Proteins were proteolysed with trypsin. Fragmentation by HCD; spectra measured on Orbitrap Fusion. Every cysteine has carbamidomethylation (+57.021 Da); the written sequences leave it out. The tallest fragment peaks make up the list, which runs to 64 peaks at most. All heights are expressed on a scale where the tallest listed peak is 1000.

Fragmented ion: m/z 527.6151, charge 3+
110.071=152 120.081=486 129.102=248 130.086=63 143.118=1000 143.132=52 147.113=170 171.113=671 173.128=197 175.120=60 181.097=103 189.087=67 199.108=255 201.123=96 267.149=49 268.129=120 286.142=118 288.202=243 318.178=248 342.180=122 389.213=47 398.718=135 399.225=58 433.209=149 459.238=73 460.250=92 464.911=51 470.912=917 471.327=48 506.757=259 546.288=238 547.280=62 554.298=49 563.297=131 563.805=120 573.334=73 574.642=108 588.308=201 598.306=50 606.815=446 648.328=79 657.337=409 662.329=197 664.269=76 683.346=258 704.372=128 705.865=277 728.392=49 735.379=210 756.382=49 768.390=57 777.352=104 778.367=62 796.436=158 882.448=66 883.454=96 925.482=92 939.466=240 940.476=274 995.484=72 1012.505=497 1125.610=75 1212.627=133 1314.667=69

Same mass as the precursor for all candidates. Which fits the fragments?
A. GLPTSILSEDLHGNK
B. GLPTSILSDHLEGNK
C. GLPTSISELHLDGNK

C, i.e. GLPTSISELHLDGNK. Matched ions (b and y): 13 for A, 11 for B and 18 for C.

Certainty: 0.99
Explained peaks: imm. H = 110.071 | y1-H2O = 129.102 | y1-NH3 = 130.086 | a2 = 143.118 | y1 = 147.113 | b2 = 171.113 | int(SI-CO) = 173.128 | int(PT-H2O) = 181.097 | int(TS) = 189.087 | int(PT) = 199.108 | int(SI) = 201.123 | int(PTS-H2O) = 268.129 | int(PTS) = 286.142 | y3 = 318.178 | y6^2+ = 342.180 | y7^2+ = 398.718 | int(LPTS) = 399.225 | y4 = 433.209 | y13^3+ = 470.912 | y9^2+ = 506.757 | y5 = 546.288 | y10-H2O^2+ = 554.298 | y10^2+ = 563.297 | y11-NH3^2+ = 598.306 | y11^2+ = 606.815 | y12-H2O^2+ = 648.328 | y12^2+ = 657.337 | y6 = 683.346 | y13^2+ = 705.865 | y7 = 796.436 | y8 = 925.482 | y9-NH3 = 995.484 | y9 = 1012.505 | y10 = 1125.610 | y11 = 1212.627